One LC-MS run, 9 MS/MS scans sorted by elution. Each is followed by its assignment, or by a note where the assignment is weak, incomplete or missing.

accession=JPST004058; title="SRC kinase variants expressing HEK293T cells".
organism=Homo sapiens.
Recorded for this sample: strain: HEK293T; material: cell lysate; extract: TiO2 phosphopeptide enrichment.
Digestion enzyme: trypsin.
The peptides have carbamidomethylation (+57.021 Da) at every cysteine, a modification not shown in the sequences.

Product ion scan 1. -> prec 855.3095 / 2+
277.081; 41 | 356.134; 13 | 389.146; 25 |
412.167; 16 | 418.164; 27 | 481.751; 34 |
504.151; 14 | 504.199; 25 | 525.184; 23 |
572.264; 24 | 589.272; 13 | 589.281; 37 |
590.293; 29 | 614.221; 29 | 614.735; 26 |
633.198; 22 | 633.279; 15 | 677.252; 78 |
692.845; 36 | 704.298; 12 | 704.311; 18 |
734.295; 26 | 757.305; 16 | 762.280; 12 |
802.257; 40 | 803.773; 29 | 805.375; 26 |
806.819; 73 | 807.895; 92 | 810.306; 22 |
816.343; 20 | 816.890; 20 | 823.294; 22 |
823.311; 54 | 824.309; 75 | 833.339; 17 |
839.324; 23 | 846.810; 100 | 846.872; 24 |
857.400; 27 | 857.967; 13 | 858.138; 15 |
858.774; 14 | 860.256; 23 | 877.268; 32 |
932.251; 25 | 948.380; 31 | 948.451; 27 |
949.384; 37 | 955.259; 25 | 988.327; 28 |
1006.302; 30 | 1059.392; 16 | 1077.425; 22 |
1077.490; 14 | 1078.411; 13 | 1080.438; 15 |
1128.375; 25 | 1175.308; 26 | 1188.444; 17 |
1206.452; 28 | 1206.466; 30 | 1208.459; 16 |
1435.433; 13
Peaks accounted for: y(4) 589.272; y(5) 704.298; y(6) 833.339; y(7) 948.380; y(8) 1077.425; y(9) 1206.452; y(10)^2+ 677.252; b(3) 504.151; b(4) 633.198; b(6) 877.268; b(7) 1006.302; b(10) 1435.433; y(8)-H2O 1059.392; y(9)-H2O 1188.444; b(9)-CH4SO 1128.375; precursor-CH4SO^2+ 823.311; y(7) 13C 949.384
Best match: Y[+79.9663]LM[+15.9949]EEDEDAY[+79.9663]KK (0.99)
Cleavages seen: 8 of 11

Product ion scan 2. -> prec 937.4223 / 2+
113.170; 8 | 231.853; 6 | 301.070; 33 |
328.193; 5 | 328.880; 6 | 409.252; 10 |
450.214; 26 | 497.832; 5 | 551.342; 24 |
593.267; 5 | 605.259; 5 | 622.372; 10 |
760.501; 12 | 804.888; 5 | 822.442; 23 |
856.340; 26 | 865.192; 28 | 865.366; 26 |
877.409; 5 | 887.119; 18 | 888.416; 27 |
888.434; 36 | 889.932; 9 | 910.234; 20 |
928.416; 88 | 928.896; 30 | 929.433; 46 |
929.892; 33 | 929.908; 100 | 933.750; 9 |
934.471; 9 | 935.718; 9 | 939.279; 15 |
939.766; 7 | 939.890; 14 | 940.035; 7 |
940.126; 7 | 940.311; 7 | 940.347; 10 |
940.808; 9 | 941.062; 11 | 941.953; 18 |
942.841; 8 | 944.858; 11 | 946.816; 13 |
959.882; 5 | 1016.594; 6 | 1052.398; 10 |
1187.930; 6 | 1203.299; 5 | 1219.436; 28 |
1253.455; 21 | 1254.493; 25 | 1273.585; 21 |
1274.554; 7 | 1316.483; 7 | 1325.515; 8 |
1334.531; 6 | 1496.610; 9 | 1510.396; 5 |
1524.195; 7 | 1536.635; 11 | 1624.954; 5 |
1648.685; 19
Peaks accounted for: y(4) 450.214; y(9) 1052.398; y(11) 1253.455; y(15) 1648.685; b(8) 822.442; precursor-H3PO4^2+ 888.434; precursor-H2O^2+ 928.416; precursor-NH3^2+ 928.896
Best match: KPNPLANSNTSGY[+79.9663]SESK (0.85)
Cleavages seen: 4 of 16

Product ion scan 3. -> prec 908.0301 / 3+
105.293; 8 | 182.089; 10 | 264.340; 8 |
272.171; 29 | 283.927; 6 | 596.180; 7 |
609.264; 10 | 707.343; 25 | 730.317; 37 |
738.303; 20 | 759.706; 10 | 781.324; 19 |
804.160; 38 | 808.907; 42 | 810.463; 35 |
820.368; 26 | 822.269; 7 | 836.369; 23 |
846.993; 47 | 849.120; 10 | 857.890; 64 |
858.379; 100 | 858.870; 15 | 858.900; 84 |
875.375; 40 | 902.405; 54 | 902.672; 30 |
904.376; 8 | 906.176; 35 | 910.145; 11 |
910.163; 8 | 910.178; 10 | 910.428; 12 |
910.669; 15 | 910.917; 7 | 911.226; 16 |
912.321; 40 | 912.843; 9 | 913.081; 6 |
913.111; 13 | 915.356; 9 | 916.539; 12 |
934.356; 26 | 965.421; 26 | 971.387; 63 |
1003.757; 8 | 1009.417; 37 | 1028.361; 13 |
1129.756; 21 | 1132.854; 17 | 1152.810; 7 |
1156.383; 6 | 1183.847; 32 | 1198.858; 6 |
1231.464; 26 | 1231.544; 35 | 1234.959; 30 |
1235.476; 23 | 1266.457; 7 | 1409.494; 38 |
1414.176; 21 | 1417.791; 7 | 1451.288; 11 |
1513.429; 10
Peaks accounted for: y(7) 707.343; y(8) 836.369; y(9) 965.421; y(16)^2+ 915.356; b(11) 1409.494; b(21)^2+ 1231.464; precursor-H3PO4^3+ 875.375
Best match: AIAHY[+79.9663]EQSADY[+79.9663]YKGEESNSSANK (0.60); AIAHY[+79.9663]EQSADYY[+79.9663]KGEESNSSANK (0.20); AIAHYEQSADY[+79.9663]Y[+79.9663]KGEESNSSANK (0.05)
Too few site-determining ions to place the modification firmly.

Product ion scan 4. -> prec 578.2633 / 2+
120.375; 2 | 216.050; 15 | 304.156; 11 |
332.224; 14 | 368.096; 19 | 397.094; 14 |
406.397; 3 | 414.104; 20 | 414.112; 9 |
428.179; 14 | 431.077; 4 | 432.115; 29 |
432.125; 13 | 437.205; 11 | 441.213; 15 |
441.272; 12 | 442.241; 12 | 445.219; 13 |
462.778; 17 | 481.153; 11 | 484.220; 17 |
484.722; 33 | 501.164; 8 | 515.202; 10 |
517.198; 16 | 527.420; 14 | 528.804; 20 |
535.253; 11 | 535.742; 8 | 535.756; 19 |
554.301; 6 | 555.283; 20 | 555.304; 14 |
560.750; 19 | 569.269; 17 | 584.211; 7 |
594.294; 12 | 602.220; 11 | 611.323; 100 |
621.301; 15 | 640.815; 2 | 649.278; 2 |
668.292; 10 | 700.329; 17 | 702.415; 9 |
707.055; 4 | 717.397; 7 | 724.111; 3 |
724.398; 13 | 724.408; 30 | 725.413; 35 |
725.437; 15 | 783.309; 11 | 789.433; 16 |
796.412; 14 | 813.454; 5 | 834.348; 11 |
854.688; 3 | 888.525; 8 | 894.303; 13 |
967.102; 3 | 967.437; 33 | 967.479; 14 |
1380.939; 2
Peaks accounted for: y(4) 554.301; y(5) 611.323; y(6) 724.408; y(7) 967.437; y(7)^2+ 484.220; b(3) 432.115; b(5) 602.220; y(5)-NH3 594.294; b(3)-H2O 414.104; b(5)-H2O 584.211; b(7)-H2O 834.348
Best match: STY[+79.9663]LGIHER (0.99)
Cleavages seen: 4 of 8

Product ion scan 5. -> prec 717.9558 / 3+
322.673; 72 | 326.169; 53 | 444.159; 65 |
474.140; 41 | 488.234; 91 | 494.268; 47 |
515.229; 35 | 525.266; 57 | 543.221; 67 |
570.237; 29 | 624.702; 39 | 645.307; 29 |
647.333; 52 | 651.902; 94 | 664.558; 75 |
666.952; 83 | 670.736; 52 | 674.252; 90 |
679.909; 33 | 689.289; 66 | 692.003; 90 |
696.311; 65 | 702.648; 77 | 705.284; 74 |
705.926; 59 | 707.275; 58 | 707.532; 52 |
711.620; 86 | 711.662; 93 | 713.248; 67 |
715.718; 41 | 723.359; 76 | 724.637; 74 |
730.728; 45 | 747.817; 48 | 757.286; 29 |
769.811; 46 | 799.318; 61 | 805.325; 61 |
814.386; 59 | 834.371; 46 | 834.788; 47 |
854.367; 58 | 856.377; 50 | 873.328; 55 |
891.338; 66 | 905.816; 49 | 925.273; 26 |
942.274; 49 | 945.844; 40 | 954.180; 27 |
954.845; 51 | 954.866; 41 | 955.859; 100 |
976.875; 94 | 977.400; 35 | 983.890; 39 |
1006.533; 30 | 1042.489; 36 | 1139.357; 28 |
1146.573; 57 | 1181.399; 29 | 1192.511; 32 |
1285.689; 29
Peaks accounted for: y(4) 488.234; y(11)^2+ 705.284; y(12)^2+ 769.811; y(13)^2+ 805.325; y(14)^3+ 570.237; b(4) 543.221; b(15)^2+ 954.845; b(15)-H2O^2+ 945.844; a(4) 515.229
Best match: SLY[+79.9663]VAEY[+79.9663]HSEPVEDEKP (0.85)
Cleavages seen: 6 of 16

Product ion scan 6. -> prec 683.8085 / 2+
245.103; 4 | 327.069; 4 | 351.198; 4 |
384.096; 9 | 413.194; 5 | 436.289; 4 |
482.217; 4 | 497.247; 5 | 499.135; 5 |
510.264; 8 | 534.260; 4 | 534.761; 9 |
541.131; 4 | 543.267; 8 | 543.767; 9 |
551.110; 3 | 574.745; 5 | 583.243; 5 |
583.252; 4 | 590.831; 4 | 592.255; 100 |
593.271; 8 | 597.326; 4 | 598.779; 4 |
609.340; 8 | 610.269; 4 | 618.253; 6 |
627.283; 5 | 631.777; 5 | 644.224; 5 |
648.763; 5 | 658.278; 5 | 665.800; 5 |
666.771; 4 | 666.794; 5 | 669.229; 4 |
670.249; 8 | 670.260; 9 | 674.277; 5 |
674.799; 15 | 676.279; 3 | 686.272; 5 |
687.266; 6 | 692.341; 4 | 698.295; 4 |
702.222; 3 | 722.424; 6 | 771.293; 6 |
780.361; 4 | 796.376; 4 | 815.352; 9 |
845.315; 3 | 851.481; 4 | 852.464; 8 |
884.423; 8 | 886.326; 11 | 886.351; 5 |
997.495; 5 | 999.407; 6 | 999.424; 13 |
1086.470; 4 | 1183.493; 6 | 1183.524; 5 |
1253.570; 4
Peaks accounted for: y(4) 510.264; y(5) 609.340; y(6) 722.424; precursor-H2O^2+ 674.799
Best match: NGTY[+79.9663]ELVYTAR (0.65); NGT[+79.9663]YELVYTAR (0.25)
Too few site-determining ions to place the modification firmly.

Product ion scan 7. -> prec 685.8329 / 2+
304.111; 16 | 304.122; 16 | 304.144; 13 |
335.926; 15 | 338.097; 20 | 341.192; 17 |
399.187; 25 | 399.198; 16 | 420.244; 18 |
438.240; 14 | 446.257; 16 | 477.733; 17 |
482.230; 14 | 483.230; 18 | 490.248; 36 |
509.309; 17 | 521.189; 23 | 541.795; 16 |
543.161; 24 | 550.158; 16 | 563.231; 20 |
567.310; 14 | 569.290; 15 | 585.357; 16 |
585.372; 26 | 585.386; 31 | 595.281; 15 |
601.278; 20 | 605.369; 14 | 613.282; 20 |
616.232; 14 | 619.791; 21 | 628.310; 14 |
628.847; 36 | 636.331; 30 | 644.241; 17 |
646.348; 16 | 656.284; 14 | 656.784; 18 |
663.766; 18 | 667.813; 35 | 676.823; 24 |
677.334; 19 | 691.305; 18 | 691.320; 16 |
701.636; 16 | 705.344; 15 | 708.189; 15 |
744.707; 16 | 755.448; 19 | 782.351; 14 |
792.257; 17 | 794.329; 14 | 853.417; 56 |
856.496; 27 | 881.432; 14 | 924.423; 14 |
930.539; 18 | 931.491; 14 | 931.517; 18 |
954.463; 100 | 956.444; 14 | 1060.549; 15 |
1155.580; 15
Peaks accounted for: y(5) 585.372; y(7) 853.417; y(8) 954.463; y(8)^2+ 477.733; b(3) 304.111; y(7)-H3PO4 755.448; y(8)-H3PO4 856.496; b(4)-H2O 399.187; b(6)-H2O 601.278; precursor-H2O^2+ 676.823
Best match: TDSLTTS[+79.9663]PILSR (0.80); TDSLTT[+79.9663]SPILSR (0.05)
Too few site-determining ions to place the modification firmly.

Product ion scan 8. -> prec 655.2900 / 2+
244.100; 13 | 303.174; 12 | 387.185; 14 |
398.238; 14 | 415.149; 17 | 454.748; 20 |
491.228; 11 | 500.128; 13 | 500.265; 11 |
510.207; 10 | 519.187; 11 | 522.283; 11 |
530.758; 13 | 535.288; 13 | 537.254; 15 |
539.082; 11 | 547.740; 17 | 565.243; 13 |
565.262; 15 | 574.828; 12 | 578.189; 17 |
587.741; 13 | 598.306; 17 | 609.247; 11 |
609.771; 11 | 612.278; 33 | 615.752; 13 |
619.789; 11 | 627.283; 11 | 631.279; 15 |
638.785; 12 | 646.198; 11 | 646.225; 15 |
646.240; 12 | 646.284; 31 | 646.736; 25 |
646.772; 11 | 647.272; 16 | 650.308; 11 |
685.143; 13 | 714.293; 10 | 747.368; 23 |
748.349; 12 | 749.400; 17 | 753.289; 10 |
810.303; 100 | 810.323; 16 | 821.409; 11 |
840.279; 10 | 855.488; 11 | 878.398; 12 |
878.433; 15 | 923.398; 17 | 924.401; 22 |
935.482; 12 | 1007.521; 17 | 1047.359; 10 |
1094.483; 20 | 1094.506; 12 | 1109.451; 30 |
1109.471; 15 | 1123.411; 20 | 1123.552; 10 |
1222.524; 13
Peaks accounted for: y(5) 753.289; y(6) 810.303; y(7) 923.398; y(9) 1109.451; y(10) 1222.524; b(4) 387.185; b(5) 500.265; precursor-H2O^2+ 646.284; precursor-NH3^2+ 646.772; precursor-NH3^2+ 13C 647.272
Best match: SLGELGY[+79.9663]ESFK (0.98)
Cleavages seen: 5 of 10

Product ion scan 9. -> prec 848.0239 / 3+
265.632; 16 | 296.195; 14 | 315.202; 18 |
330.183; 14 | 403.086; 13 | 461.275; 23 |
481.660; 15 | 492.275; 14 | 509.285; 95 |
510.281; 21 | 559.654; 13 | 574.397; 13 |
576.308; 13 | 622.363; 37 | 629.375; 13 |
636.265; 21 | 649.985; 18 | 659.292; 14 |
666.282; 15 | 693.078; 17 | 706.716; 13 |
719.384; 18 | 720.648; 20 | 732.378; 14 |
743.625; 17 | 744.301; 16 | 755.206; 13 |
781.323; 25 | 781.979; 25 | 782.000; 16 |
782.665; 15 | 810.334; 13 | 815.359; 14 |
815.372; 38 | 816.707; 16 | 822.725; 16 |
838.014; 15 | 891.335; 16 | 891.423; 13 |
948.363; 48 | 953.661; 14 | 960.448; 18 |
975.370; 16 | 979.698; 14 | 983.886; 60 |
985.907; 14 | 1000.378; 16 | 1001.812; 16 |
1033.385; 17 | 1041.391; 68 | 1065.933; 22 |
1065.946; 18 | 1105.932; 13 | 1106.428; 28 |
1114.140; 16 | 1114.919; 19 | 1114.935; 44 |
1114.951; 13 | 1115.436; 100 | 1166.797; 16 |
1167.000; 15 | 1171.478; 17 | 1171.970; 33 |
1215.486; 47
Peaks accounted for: y(4) 509.285; y(5) 622.363; y(14)^2+ 891.335; y(15)^2+ 948.363; y(16)^2+ 983.886; y(17)^2+ 1041.391; y(18)^2+ 1114.935; y(18)^3+ 743.625; y(19)^2+ 1171.478; y(19)^3+ 781.323; y(20)^3+ 810.334; b(4) 461.275; b(5) 576.308; y(16)-NH3^2+ 975.370; y(18)-H3PO4^2+ 1065.946; y(18)-H2O^2+ 1105.932; y(18)-NH3^2+ 1106.428; b(3)-H2O 296.195; b(9)-NH3 960.448; precursor-H3PO4^3+ 815.359; y(18)^2+ 13C 1115.436; y(19)^2+ 13C 1171.970
Best match: LSIFDANESGFES[+79.9663]Y[+79.9663]EALPQHK (0.65); LSIFDANES[+79.9663]GFES[+79.9663]YEALPQHK (0.15); LSIFDANES[+79.9663]GFESY[+79.9663]EALPQHK (0.10)
Too few site-determining ions to place the modification firmly.